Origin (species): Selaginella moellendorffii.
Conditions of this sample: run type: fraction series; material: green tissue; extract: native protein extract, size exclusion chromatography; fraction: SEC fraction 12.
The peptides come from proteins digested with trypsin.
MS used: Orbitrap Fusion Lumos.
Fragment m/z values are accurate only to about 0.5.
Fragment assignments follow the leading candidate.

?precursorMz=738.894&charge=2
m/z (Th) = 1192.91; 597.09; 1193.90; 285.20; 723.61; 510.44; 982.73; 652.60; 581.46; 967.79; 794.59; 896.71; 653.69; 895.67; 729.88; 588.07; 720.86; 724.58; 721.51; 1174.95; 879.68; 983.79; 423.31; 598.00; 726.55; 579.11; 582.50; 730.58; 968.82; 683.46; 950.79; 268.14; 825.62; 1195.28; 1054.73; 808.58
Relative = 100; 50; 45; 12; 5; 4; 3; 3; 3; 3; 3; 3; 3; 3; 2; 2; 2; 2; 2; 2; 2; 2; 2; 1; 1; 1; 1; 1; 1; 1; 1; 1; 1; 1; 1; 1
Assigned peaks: 510.44 -> y4; 581.46 -> y5; 652.60 -> y6; 723.61 -> y7; 794.59 -> y8; 895.67 -> y9; 982.73 -> y10; 1192.91 -> y12; 597.09 -> y12^2; 285.20 -> b3; 825.62 -> b9; 896.71 -> b10; 967.79 -> b11; 1054.73 -> b12; 588.07 -> y12-H2O^2; 724.58 -> y7 isotope; 968.82 -> b11 isotope; 983.79 -> y10 isotope; 1193.90 -> y12 isotope
Top candidate: NGIPLSTAAAASFTR (99%)
Modified residues: none
Chemical formula: C64H105N19O21
Theoretical neutral mass: 1475.7732 Da
Cleavages seen: 9 of 14
From protein: Proteasome subunit beta (SELMODRAFT_165201, D8QT24)
Position in protein: 71-85
Stretches of unproven order: N1-I3, P4-L5, F13-R15